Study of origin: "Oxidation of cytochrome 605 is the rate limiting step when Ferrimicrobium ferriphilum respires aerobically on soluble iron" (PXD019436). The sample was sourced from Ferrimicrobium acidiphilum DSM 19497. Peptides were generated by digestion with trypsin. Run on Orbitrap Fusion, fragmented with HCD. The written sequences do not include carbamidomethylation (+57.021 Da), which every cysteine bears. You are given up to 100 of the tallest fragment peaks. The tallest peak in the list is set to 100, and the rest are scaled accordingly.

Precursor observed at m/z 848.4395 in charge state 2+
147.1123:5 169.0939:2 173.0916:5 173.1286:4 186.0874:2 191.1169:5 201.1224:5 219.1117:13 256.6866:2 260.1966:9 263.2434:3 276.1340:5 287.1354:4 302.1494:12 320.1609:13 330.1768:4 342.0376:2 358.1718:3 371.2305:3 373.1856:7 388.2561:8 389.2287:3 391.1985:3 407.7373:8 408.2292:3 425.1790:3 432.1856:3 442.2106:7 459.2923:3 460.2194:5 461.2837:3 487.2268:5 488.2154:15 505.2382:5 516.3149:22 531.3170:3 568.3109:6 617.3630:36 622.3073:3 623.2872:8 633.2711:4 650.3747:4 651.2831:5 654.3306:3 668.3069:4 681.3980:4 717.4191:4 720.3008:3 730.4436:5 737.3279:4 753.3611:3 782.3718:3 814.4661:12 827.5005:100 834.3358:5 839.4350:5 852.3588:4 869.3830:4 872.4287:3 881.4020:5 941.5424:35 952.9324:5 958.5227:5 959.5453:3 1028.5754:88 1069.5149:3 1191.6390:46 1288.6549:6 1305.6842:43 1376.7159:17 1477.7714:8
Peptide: FATANYSNPITGAQLK, high, 99%
Chemical formula: C76H118N20O24
Bonds covered: 14 of 15
Protein match: Endolytic murein transglycosylase (mltG, A0A0D8FXI7)
Taxon: Ferrimicrobium acidiphilum
Precursor neutral mass: 1694.864 Da
Ions assigned:
147.1123,y1
260.1966,y2
388.2561,y3
459.2923,y4
516.3149,y5
617.3630,y6
730.4436,y7
827.5005,y8
941.5424,y9
1028.5754,y10
1191.6390,y11
1305.6842,y12
1376.7159,y13
1477.7714,y14
219.1117,b2
320.1609,b3
391.1985,b4
505.2382,b5
668.3069,b6
869.3830,b8
371.2305,y3-NH3
1288.6549,y12-NH3
302.1494,b3-H2O
373.1856,b4-H2O
487.2268,b5-H2O
488.2154,b5-NH3
651.2831,b6-NH3
737.3279,b7-H2O
852.3588,b8-NH3
191.1169,a2
839.4350,prec-H2O²⁺
173.0916,internal AT
186.0874,internal AN
287.1354,internal TAN
358.1718,internal ATAN
568.3109,internal PITGAQ